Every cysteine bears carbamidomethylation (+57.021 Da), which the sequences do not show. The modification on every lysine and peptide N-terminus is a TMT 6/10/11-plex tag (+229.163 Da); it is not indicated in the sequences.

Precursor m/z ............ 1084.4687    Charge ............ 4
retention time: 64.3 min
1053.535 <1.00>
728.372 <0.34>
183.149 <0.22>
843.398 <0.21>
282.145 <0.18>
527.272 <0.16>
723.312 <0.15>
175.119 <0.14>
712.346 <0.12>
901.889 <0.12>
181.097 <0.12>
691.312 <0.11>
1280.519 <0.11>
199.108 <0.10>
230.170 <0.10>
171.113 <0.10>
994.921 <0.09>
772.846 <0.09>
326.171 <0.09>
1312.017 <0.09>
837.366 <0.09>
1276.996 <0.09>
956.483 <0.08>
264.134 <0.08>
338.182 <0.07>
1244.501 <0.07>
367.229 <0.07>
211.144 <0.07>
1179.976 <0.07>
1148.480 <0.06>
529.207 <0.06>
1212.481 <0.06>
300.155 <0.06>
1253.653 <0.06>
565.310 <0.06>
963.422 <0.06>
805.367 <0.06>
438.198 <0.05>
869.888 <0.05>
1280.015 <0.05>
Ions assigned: y1 at 175.12 | y2 at 338.18 | y4 at 565.31 | y5 at 728.37 | y6 at 843.40 | y7 at 956.48 | y8 at 1053.54 | y8++ at 527.27 | y10 at 1253.65 | b1 at 367.23 | b4 at 712.35 | b10++ at 723.31 | b11++ at 772.85 | b12++ at 837.37 | b13++ at 901.89 | b15++ at 994.92 | b21++ at 1312.02 | internal PT-CO at 171.11 | internal PT-H2O at 181.10 | internal IP-CO at 183.15 | internal PT at 199.11 | internal IP at 211.14 | internal PTT-H2O at 282.15 | internal PTT at 300.16 | internal PID at 326.17 | intact tag at 230.17
Candidate: HTEDREEGM[+15.9949]DVEEGEM[+15.9949]GDDEAPTTCSIPIDYNLYR, probable, 90%
PTMs: oxidation on M9 and oxidation on M16
Molecular formula: C175[13C]4H273N46[15N]O72S3
Theoretical neutral mass: 4333.8412 Da
Mass error: +1.0 ppm
Explained intensity: 80%
Protein: THO complex subunit 1 (Thoc1, Q8R3N6)
Residues: 202-236
Taxon: Mus musculus
Neutral mass: 4333.846 Da

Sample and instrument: Sampled organism(s): Mus musculus. Sample conditions: material: CD4+ T cell blasts; extract: streptavidin affinity purification; mixed: p110δ-AviTag vs control pull-down, unstimulated vs TCR-stimulated. Digestion was done with trypsin. How were the spectra acquired? On Q Exactive Plus, using HCD.